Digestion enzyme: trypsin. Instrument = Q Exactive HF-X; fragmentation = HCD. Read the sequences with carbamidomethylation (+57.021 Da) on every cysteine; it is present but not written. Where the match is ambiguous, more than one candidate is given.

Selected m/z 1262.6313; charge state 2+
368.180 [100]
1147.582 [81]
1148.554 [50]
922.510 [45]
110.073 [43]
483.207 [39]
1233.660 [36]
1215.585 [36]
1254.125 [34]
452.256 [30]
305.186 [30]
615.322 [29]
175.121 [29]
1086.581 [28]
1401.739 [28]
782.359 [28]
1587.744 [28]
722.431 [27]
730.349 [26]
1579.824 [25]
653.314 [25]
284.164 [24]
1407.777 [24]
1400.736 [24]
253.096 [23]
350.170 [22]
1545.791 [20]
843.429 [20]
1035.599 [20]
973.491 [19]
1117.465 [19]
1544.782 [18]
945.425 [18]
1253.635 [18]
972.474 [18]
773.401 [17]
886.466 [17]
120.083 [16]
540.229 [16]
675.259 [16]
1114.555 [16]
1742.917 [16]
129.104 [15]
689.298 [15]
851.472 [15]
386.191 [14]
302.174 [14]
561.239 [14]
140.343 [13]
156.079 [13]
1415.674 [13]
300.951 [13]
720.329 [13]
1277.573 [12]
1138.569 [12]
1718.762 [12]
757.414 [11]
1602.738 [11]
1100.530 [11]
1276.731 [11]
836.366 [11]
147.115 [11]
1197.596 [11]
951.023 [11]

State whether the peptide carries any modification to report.
Yes, it is modified: deamidation on N4.

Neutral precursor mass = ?
The value is 2523.248 Da, the product of (m/z − 1.00728) and 2.

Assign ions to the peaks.
Imm-H: 110.073
y1: 175.121
internal-HN[+0.9840]: 253.096
b3-18: 350.170
b3: 368.180
b4: 483.207
b5: 540.229
b6: 653.314
y6: 722.431
b7: 782.359
y7: 851.472
y8: 922.510
b8: 945.425
y9: 1035.599
b10: 1117.465
y20-18^2+: 1138.569
y20^2+: 1147.582
p-18^2+: 1253.635
p-17^2+: 1254.125
y11: 1276.731
y12: 1407.777
y14: 1579.824
b14: 1602.738
y15: 1742.917

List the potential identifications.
{"MVHN[+0.9840]GIEYGDMQLIAESYALLR": "99%"}

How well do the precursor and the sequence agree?
Against the calculated m/z of 1262.6142, the error is +13.6 ppm.

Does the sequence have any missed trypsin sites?
The peptide contains none.